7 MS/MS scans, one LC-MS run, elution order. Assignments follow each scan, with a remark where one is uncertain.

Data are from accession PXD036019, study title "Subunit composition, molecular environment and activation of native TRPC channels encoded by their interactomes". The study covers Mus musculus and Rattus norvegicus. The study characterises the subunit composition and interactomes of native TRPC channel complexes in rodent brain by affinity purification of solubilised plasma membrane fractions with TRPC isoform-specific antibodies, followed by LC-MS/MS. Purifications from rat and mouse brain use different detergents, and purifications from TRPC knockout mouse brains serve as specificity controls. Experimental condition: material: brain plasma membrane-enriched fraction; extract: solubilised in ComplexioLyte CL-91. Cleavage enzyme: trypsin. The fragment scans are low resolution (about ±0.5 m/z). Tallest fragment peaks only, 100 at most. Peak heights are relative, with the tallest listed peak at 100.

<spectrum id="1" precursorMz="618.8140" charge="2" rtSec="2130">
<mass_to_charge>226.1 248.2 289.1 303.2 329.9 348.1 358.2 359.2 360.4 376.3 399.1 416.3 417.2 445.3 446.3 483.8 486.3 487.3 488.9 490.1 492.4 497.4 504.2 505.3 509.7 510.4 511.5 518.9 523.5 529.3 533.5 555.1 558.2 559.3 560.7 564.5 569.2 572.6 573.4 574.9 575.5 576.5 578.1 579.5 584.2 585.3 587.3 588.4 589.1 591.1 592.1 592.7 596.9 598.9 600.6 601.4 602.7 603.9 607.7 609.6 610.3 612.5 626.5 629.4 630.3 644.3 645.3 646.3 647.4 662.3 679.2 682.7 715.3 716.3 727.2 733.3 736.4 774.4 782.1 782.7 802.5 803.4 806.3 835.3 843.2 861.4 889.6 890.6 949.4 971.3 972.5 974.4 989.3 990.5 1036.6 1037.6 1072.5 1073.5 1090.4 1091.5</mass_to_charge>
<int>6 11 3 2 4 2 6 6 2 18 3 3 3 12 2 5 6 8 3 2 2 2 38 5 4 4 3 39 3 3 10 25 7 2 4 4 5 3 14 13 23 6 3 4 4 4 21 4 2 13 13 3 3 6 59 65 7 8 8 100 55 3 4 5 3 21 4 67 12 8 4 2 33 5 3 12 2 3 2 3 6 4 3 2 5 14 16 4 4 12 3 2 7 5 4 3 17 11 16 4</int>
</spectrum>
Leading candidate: EAFSK(fo)AAQQTK (confidence 0.90)
Fragment annotation: prec-H2O++ 609.6; y6 646.3; y9++ 518.9; y4 504.2; b7-H2O 715.3; y5 575.5; b6-H2O 644.3; y3 376.3; b10-H2O 1072.5; b10 1090.4; y8 889.6; b8 861.4; b5-H2O 573.4; b5 591.1; b9-H2O 971.3; y6 iso1 647.4; b7 733.3; y8++ 445.3; y2 248.2; b6 662.3; y4-NH3 487.3; b9 989.3; y3-NH3 359.2; y7 802.5; y5 iso1 576.5; b9 iso1 990.5; y4 iso1 505.3; y8 iso1 890.6; y9 1036.6; b10 iso1 1091.5; y9 iso1 1037.6; b3 348.1

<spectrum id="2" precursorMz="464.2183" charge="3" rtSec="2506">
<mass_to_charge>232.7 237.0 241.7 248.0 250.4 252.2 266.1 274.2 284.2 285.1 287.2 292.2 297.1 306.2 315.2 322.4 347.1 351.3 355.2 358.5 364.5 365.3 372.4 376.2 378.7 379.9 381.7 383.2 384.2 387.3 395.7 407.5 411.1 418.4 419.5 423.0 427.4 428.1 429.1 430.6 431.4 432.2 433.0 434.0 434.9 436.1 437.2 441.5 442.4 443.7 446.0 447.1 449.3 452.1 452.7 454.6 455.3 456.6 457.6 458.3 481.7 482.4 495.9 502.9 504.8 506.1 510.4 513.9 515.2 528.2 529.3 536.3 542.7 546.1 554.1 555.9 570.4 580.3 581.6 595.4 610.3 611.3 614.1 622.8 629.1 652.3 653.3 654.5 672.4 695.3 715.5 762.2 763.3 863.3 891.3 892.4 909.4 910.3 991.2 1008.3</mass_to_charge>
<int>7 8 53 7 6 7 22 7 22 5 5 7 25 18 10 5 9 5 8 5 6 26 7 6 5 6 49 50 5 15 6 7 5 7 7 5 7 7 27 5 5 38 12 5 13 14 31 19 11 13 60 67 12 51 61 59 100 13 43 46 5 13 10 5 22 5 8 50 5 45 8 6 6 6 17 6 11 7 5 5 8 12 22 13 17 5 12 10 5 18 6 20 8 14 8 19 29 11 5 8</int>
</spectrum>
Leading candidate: HNLYTC(triox)EVVHK (confidence 0.90)
Fragment annotation: b7++ 455.3; y4++ 241.7; y3 383.2; y8++ 513.9; y6++ 381.7; prec-H2O+++ 458.3; b4 528.2; y7++ 432.2; b7 909.4; b3 365.3; y2-H2O 266.1; b8++ or y8-H2O++ 504.8; y2 284.2; y6 or b6-H2O 762.2; y5++ or b5-H2O++ 306.2; b5 629.1; y7 863.3; y4 482.4; b10++ 622.8; y5 611.3; b7 iso1 910.3; y9++ 570.4; b5++ 315.2; b8-H2O++ 495.9; b3-H2O 347.1; b4 iso1 529.3; b8 1008.3; b2 252.2; y3 iso1 384.2

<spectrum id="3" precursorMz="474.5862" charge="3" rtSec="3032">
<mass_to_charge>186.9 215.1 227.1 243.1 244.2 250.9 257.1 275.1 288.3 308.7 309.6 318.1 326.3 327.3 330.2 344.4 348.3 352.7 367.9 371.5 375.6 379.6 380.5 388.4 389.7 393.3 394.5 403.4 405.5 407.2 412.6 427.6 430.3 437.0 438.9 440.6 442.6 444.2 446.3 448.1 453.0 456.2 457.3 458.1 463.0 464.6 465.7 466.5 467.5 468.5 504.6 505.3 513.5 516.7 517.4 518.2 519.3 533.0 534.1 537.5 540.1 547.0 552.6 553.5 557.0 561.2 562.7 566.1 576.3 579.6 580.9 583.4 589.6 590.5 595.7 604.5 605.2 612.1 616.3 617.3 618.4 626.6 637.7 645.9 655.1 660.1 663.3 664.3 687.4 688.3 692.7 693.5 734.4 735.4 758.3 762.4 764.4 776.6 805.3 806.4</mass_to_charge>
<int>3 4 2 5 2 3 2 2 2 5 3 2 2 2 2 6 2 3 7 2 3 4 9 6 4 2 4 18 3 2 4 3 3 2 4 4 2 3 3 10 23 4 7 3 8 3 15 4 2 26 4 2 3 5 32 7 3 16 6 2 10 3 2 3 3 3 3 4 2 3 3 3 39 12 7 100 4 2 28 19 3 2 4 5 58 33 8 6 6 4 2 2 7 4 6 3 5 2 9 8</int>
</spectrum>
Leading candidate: LKEYEAAVEQLK with an M+1 precursor (confidence 0.70); LKEYEAAVEQ(deam)LK (confidence 0.05)
Fragment annotation for the first candidate: b9++ or y4 517.4; y5 616.3; prec-H2O+++ 468.5; b8++ 453.0; b7++ 403.4; b7 805.3; b5 663.3; b6 734.4; y6 687.4

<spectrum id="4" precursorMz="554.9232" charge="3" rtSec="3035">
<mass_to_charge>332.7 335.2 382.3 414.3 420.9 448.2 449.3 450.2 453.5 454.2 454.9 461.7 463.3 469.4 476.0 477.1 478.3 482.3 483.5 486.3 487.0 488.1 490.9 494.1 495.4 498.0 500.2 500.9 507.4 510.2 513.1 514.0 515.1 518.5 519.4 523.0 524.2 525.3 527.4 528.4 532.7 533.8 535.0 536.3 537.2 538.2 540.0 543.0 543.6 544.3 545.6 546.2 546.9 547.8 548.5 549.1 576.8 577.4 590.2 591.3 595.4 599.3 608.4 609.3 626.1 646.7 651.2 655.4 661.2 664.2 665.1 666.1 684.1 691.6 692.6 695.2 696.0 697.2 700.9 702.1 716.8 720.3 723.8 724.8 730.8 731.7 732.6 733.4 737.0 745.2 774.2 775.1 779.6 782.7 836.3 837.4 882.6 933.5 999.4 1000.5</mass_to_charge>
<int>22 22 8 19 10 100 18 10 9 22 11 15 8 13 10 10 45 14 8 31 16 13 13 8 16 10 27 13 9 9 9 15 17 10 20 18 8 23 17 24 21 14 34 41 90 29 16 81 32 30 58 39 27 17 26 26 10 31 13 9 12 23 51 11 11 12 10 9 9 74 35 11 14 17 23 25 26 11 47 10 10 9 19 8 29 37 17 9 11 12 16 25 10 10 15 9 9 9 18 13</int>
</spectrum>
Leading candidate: VYVHYSSYSELC(cam)R (confidence 0.99)
Fragment annotation: y3 448.2; y5 664.2; b10++ 608.4; y11++ 700.9; y5 iso1 665.1; b9-H2O++ 535.0; b9++ 543.6; y4 577.4; b8++ 500.2; y2 335.2; y6++ 414.3; y3 iso1 449.3; b8 999.4; b7 836.3; b8 iso1 1000.5; y10++ 651.2; b7 iso1 837.4

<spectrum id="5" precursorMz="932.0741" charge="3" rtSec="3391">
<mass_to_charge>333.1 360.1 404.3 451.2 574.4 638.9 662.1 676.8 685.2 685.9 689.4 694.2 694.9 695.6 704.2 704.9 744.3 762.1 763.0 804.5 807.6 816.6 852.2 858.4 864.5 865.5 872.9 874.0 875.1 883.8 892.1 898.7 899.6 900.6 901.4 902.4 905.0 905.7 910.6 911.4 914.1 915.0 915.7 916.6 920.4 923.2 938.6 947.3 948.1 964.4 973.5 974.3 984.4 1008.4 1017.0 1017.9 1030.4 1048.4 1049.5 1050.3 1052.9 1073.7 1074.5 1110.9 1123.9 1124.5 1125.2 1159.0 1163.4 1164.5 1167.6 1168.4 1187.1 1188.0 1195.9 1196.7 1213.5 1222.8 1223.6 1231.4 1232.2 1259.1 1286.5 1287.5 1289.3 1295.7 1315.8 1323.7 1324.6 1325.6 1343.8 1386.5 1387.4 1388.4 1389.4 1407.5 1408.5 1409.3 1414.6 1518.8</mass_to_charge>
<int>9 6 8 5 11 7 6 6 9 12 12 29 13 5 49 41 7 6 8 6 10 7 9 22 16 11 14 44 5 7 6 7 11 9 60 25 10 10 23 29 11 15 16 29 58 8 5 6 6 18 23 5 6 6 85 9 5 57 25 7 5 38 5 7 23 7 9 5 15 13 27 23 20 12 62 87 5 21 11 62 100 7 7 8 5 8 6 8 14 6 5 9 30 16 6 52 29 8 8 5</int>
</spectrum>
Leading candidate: M(ox)GQAGSTISN(deam)SHAQPFDFPDDNQNAK (confidence 0.55); M(ox)GQAGSTISNSHAQ(deam)PFDFPDDNQNAK (confidence 0.40)
Fragment annotation for the first candidate: b23++ 1232.2; y18++ 1017.0; y23++ 1231.4; y22++ 1195.9; y8 901.4; y9 1048.4; y12 1407.5; y12++ 704.2; b17++ 874.0; y19++ 1073.7; b14 1387.4; b14++ 694.2; y12 iso1 1408.5; y21++ 1167.6; y9 iso1 1049.5; y8 iso1 902.4; y20++ 1123.9; y17++ 973.5; y22-H2O++ 1187.1; b10 964.4; b14 iso1 1388.4; y16++ 915.7; y10 1163.4; b25++ or y25++ 1324.6; y15++ 872.9; y10 iso1 1164.5; y6 689.4; y5 574.4; b14-H2O++ 685.2; b3 333.1; y24++ 1295.7; b16++ 816.6; b21++ 1110.9; b8-H2O 744.3; b8 762.1; y8++ 451.2; y9-H2O 1030.4

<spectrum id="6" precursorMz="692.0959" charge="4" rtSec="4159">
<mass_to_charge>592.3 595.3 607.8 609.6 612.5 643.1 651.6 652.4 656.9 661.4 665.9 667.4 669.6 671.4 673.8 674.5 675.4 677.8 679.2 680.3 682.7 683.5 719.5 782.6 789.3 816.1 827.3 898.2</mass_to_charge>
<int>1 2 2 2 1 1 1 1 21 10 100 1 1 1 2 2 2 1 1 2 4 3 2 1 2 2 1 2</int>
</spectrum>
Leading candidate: none found

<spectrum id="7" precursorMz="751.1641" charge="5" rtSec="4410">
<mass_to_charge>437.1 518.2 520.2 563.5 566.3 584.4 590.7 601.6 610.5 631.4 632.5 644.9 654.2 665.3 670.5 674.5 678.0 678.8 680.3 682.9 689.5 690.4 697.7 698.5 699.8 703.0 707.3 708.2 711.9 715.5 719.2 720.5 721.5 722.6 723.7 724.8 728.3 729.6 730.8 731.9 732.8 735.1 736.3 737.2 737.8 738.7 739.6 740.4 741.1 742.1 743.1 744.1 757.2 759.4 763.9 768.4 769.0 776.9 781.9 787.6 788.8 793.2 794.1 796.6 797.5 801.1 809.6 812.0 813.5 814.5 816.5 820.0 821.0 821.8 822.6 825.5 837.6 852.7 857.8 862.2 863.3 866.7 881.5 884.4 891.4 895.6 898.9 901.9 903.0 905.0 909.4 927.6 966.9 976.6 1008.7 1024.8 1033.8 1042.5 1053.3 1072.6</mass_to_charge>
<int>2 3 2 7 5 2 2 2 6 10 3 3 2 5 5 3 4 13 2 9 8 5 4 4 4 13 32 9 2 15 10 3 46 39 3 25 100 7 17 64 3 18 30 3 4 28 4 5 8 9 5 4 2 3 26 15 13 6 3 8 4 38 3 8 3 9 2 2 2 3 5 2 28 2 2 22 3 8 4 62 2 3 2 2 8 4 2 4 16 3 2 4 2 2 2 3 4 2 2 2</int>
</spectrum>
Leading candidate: no reliable match